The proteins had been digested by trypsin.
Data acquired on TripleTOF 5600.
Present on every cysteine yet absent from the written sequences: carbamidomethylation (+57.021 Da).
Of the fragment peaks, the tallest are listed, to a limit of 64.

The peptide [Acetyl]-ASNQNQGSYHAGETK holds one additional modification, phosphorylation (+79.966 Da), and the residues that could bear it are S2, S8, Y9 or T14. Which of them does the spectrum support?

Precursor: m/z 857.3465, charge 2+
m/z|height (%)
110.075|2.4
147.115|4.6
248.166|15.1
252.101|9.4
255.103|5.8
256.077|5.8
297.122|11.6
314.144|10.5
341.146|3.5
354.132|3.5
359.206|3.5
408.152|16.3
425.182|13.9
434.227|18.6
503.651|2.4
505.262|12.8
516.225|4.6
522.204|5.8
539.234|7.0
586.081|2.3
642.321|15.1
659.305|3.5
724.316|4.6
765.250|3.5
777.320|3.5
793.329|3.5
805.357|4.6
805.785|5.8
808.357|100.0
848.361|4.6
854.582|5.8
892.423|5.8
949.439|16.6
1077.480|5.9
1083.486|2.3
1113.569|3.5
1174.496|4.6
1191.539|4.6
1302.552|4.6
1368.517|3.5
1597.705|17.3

The signal assigned to y8 at 892.423, y9 at 949.439 and y10 at 1077.480 is compatible with S2 and not with S8. The signal assigned to y8 at 892.423, y9 at 949.439 and y10 at 1077.480 is compatible with S2 and not with Y9. Evidence: y4 at 434.227, y6 at 642.321 and y9 at 949.439. Fits S2. Does not fit T14. S2 bears the modification, and the peptide is [Acetyl]-AS[Phospho]NQNQGSYHAGETK.

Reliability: confident
Assigned peaks: {"147.12": "y1", "434.23": "y4", "505.26": "y5", "642.32": "y6", "892.42": "y8", "949.44": "y9", "1077.48": "y10", "1191.54": "y11", "765.25": "b6", "1174.50": "y11-NH3", "1302.55": "y12-NH3", "297.12": "b3-H3PO4", "425.18": "b4-H3PO4", "808.36": "p-H3PO4++"}